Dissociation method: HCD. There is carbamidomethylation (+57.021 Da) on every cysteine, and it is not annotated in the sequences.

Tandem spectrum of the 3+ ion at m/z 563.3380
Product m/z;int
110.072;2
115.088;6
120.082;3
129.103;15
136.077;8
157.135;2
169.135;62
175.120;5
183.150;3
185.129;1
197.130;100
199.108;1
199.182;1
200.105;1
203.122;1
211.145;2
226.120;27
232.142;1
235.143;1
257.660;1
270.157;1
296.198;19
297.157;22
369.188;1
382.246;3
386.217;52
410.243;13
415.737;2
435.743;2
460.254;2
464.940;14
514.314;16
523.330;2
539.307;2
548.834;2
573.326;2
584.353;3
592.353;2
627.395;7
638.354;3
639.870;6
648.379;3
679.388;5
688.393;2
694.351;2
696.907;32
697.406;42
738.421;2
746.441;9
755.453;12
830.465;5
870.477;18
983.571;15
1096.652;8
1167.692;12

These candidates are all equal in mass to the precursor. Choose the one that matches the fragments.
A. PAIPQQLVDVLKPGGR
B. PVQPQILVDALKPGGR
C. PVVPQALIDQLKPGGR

Candidate C: PVVPQALIDQLKPGGR. b and y ions matched to peaks: 6 for A, 8 for B and 20 for C.

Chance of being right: 99%
Assignments:
* 157.135 = AL-CO internal
* 169.135 = a2
* 175.120 = y1
* 185.129 = AL internal
* 197.130 = b2
* 200.105 = QA internal
* 226.120 = PQ internal
* 232.142 = y2
* 257.660 = y5^2
* 296.198 = b3
* 297.157 = PQA internal
* 369.188 = y4-NH3
* 386.217 = y4
* 410.243 = PQAL internal
* 435.743 = y8^2
* 464.940 = y13^3
* 514.314 = y5
* 523.330 = PQALI internal
* 548.834 = y10^2
* 584.353 = y11^2
* 592.353 = b6
* 627.395 = y6
* 638.354 = PQALID internal
* 639.870 = y12-NH3^2
* 648.379 = y12^2
* 688.393 = y13-NH3^2
* 696.907 = y13^2
* 697.406 = y13^2+i
* 738.421 = y7-NH3
* 746.441 = y14^2
* 755.453 = y7
* 870.477 = y8
* 983.571 = y9
* 1096.652 = y10
* 1167.692 = y11